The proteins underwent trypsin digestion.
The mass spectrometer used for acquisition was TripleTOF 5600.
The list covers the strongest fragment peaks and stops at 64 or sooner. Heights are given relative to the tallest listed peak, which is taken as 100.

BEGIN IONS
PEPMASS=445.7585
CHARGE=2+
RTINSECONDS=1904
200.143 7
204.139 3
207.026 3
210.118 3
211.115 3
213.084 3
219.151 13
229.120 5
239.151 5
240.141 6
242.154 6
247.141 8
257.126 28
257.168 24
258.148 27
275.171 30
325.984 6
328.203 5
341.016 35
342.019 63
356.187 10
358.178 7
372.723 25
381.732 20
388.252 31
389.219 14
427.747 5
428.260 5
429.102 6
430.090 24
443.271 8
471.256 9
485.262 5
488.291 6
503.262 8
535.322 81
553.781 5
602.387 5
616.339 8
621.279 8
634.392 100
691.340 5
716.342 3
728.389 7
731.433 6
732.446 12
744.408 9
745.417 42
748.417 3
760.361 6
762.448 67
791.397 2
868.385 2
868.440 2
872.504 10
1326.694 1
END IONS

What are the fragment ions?
275.17 is y2 | 388.25 is y3 | 535.32 is y4 | 634.39 is y5 | 762.45 is y6 | 381.73 is y6^2 | 257.13 is b3 | 356.19 is b4 | 503.26 is b5 | 616.34 is b6 | 744.41 is b7 | 258.15 is y2-NH3 | 745.42 is y6-NH3 | 389.22 is internal-FIQ

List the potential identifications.
GAQVFIQK [near certain, 99%]

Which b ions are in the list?
b3, b4, b5, b6 and b7.

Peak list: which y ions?
y2, y3, y4, y5 and y6.

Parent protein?
Protein tyrosine phosphatase receptor type N2 (A0A8C7T8Z2), residues 157 to 164 (other genes whose proteins hold it: 5).

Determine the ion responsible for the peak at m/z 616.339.
m/z 616.339 represents b6, namely the first 6 residues (GAQVFI), charge 1+.